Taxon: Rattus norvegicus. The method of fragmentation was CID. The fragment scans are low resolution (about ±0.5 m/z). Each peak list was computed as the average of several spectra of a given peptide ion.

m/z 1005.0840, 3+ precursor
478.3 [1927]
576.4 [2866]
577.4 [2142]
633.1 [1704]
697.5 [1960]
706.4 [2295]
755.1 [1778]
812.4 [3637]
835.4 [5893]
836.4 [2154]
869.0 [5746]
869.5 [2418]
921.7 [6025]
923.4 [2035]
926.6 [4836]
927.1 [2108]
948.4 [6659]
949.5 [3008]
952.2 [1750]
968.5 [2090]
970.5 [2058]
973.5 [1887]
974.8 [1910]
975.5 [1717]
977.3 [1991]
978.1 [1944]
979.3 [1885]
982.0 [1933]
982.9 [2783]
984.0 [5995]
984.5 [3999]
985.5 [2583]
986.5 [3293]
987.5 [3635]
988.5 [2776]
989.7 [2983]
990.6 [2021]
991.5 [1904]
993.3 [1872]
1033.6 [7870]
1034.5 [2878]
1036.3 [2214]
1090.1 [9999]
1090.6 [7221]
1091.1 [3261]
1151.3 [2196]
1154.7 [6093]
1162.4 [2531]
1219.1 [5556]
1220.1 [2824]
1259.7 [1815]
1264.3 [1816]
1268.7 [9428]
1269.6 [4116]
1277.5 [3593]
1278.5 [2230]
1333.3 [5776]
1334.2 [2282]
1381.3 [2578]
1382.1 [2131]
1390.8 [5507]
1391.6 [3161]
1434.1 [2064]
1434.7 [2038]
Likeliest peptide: HDGHDDDMIDIEDDLDDVIEEVEDSK
Assignment confidence: firm
Modifications: none | Formula: C122H185N31O56S | Theoretical neutral mass: 3012.2302 Da | Source protein: Calnexin (Canx, P35565) | Residues whose order the peaks leave open: H1-D2, G3-I9, D24-S25
Annotated peaks: 1090.1 [b19(2+)], 1268.7 [b22(2+)], 1033.6 [b18(2+)], 948.4 [y8], 1154.7 [b20(2+)], 984.0 [b17(2+)], 835.4 [y7], 1333.3 [b23(2+)], 869.0 [b15(2+)], 1219.1 [b21(2+)], 1390.8 [y12 or b24(2+)], 926.6 [b16(2+)], 812.4 [b14(2+)], 1277.5 [y11], 949.5 [y8+i], 989.7 [y17(2+)], 576.4 [b10(2+)], 1381.3 [y24(2+)], 1162.4 [y10], 706.4 [y6], 1278.5 [y11+i], 1036.3 [b9], 1151.3 [b10], 836.4 [y7+i], 1434.1 [b25(2+)], 697.5 [b12(2+)], 478.3 [y4], 1264.3 [b11], 1259.7 [b22-H2O(2+) or y11-H2O], 755.1 [b13(2+)]